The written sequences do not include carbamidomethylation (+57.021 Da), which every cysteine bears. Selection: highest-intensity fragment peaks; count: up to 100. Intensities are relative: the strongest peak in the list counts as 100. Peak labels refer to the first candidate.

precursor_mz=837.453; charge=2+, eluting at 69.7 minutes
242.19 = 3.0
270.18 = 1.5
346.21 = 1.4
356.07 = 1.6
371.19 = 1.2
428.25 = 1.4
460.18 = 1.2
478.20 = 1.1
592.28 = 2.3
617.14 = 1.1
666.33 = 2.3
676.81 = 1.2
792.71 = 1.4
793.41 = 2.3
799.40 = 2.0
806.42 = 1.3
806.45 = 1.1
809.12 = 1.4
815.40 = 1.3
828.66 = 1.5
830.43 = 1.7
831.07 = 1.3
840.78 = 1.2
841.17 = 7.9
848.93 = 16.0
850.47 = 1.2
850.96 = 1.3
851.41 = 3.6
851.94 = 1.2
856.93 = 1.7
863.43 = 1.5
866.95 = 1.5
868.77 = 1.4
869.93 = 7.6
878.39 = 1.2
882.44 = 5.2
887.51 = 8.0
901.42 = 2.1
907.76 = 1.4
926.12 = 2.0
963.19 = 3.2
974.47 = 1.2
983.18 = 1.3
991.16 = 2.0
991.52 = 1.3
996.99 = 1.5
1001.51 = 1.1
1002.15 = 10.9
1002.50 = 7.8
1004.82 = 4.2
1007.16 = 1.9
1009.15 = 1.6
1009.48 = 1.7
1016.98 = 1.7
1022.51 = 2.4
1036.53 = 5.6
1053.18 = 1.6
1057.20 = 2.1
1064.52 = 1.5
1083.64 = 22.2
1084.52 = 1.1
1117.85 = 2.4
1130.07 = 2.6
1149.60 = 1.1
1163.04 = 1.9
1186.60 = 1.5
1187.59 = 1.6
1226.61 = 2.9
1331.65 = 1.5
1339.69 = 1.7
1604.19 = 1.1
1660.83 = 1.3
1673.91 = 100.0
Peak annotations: 887.51: y8, 1083.64: y10, 478.20: b5, 793.41: y15-NH3^2, 460.18: b5-H2O, 1036.53: b11-H2O, 1673.91: precursor
Likeliest peptide: AYAGDLPVPLGFNAIR (0.60)

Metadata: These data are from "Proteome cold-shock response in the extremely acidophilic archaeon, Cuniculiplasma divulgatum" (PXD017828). Sampled organism(s): Cuniculiplasma divulgatum. The sample: strain: S5 (JCM 30642T); material: cells; medium: modified DSMZ medium 88. Enzymatic digestion was performed using trypsin.